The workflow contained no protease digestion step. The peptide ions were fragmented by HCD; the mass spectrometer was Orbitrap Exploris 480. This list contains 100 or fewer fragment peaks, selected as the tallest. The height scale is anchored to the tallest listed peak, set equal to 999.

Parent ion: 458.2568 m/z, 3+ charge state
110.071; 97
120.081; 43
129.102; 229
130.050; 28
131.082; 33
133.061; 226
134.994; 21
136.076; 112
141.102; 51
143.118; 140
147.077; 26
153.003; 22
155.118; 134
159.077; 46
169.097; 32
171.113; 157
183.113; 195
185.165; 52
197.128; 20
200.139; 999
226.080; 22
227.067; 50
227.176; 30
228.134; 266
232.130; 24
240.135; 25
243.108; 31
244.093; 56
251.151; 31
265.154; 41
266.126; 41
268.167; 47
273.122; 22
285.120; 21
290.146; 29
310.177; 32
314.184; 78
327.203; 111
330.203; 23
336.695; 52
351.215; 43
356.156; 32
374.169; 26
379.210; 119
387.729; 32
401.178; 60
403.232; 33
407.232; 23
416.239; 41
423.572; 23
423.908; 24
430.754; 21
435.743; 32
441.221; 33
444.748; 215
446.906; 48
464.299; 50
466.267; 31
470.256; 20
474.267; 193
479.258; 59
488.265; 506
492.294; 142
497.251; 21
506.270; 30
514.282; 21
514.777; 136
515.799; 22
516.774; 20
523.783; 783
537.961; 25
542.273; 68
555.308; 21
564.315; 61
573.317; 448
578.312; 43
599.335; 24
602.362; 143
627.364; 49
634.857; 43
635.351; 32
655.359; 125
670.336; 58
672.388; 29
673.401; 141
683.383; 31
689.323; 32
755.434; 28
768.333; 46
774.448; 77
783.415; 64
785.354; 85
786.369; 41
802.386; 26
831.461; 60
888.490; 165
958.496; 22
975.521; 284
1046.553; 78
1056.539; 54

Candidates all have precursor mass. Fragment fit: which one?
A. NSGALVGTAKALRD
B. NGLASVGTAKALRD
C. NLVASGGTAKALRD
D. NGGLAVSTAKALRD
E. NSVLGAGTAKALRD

C: NLVASGGTAKALRD.

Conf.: almost certain, 99%
Peak identities:
* 200.139 = a2
* 523.783 = y11²⁺
* 488.265 = y10²⁺
* 573.317 = y12²⁺
* 975.521 = y10
* 228.134 = b2
* 444.748 = y9²⁺
* 474.267 = y4
* 888.490 = y9
* 171.113 = internal-VA
* 602.362 = y5
* 673.401 = y6
* 143.118 = internal-VA-CO
* 514.777 = y11-H2O²⁺
* 379.210 = y7-NH3²⁺
* 327.203 = b3
* 1046.553 = y11
* 774.448 = y7
* 564.315 = y12-H2O²⁺
* 479.258 = y10-H2O²⁺
* 159.077 = internal-AS
* 416.239 = y8²⁺
* 403.232 = y3
* 131.082 = internal-AS-CO
* 387.729 = y7²⁺
* 310.177 = b3-NH3
* 435.743 = y9-H2O²⁺
* 290.146 = y2
* 407.232 = y8-H2O²⁺
* 273.122 = y2-NH3
* 958.496 = y10-NH3